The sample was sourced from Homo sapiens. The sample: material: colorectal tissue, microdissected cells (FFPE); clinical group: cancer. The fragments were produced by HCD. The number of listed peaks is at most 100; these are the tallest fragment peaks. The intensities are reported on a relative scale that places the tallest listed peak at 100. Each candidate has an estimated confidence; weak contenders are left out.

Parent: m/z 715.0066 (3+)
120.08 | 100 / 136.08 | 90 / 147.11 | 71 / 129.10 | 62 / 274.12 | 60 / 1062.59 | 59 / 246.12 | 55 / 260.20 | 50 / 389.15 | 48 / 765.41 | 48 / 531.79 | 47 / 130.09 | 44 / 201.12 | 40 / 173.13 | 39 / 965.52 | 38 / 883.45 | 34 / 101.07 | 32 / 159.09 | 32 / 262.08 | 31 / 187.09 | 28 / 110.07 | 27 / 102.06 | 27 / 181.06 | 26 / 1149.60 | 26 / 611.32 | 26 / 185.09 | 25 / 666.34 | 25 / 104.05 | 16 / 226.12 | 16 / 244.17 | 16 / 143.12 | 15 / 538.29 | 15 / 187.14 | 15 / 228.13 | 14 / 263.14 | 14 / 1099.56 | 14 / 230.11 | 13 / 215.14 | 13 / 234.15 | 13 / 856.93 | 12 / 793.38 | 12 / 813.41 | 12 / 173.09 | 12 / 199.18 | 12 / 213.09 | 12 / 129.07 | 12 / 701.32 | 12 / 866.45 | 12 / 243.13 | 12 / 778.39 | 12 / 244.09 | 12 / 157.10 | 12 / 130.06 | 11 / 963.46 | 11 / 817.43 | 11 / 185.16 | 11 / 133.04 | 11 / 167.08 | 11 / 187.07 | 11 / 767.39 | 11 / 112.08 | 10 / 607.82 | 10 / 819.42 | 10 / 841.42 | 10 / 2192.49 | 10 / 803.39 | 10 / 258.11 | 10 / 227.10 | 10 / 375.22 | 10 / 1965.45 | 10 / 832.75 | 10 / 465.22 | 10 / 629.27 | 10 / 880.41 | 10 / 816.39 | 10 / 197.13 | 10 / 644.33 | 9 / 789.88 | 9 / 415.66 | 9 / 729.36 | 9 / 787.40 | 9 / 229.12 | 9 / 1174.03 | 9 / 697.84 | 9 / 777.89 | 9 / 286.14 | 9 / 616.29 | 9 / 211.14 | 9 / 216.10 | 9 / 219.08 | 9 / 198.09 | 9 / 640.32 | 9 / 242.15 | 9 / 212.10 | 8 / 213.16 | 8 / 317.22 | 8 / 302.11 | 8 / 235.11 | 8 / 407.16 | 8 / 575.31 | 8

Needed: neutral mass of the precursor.
2141.998 Da, from (m/z − 1.00728) × 3.

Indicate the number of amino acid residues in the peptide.
Residues: 19.

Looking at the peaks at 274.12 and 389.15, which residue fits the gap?
The spacing of 115.03 matches aspartate (D), whose residue mass is 115.03.

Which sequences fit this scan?
SWDMGSTTQSPSLVQYDLK
Assignment confidence: very strong

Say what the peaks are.
m/z 147.11: y(1)
m/z 260.20: y(2)
m/z 375.22: y(3)
m/z 538.29: y(4)
m/z 666.34: y(5)
m/z 765.41: y(6)
m/z 1062.59: y(9)
m/z 531.79: y(9)^2+
m/z 1149.60: y(10)
m/z 575.31: y(10)^2+
m/z 274.12: b(2)
m/z 389.15: b(3)
m/z 129.10: y(1)-H2O
m/z 130.09: y(1)-NH3
m/z 246.12: a(2)
m/z 407.16: QYD internal
m/z 101.07: immonium Q
m/z 104.05: immonium M
m/z 136.08: immonium Y
m/z 159.09: immonium W

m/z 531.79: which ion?
m/z: 531.79 | Ion: y(9)^2+ | Description: the last 9 residues (PSLVQYDLK), charge 2+

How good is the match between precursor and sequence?
Referenced to the computed m/z of 715.0053, the error is +1.9 ppm.